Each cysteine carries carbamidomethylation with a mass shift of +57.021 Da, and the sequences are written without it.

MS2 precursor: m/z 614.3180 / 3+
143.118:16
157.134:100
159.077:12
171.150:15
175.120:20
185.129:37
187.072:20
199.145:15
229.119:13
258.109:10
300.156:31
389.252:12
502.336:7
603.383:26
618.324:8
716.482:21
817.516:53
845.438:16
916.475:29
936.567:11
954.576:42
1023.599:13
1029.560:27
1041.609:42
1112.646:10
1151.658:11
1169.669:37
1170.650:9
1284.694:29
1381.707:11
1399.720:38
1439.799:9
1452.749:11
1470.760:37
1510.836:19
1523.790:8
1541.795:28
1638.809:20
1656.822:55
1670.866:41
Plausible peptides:
#1 ALDAADDGASHTITITLR 99%
PTMs: none | Calculated mass: 1839.9327 Da | Backbone bonds with an ion: 14 of 17 | Source protein: Succinate dehydrogenase iron-sulfur subunit (sdhB, A0ABY3YZP7) | Residues: 12-29 | Species: Streptomyces rimosus | Measured neutral mass: 1839.932 Da
Peak identities: 157.13 is a2, 159.08 is internal AS, 175.12 is y1, 185.13 is b2, 187.07 is internal DA, 229.12 is internal LD, 258.11 is internal DAA, 300.16 is b3, 389.25 is y3, 502.34 is y4, 603.38 is y5, 817.52 is y7, 936.57 is y8-H2O, 954.58 is y8, 1023.60 is y9-H2O, 1041.61 is y9, 1112.65 is y10, 1151.66 is y11-H2O, 1169.67 is y11, 1284.69 is y12, 1381.71 is y13-H2O, 1399.72 is y13, 1452.75 is y14-H2O, 1470.76 is y14, 1523.79 is y15-H2O, 1541.80 is y15, 1638.81 is y16-H2O, 1656.82 is y16

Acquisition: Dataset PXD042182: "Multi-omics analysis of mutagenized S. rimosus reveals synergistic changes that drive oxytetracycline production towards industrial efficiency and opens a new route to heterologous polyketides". In terms of species, the sample is from Streptomyces rimosus subsp. rimosus. Glass-bead lysis in ammonium bicarbonate, trifluoroethanol, DTT/iodoacetamide, trypsin digestion, SepPak cleanup; nanoLC C18 67 min gradient on Q Exactive Plus, data-dependent top 10 HCD; MaxQuant label-free quantification. Experimental condition: material: cells. Cleavage enzyme: trypsin. Charge deconvolution was applied to those fragments whose charge was readable.